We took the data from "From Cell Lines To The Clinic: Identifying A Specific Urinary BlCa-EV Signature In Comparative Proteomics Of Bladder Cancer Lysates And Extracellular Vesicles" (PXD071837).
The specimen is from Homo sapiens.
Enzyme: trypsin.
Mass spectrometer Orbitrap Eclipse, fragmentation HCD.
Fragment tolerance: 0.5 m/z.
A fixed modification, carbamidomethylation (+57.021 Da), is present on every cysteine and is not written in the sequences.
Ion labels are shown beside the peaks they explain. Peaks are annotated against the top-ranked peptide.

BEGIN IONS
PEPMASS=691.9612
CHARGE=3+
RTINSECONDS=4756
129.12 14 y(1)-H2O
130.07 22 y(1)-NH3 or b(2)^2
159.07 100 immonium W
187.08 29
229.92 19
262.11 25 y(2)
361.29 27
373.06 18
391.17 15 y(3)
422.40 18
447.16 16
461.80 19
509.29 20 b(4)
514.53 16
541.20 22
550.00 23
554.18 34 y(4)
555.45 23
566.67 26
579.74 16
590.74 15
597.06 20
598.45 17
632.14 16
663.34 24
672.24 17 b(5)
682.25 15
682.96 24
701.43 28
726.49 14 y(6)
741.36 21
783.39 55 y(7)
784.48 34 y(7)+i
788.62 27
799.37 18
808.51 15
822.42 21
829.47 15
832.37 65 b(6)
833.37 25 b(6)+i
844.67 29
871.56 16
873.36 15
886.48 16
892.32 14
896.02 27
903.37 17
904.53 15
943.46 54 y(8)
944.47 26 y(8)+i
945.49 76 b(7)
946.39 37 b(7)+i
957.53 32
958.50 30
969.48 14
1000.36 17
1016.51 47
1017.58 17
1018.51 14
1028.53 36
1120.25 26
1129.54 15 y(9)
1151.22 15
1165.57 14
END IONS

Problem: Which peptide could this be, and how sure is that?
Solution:
#1 EEHLYCIWCGTAYEDK (0.99)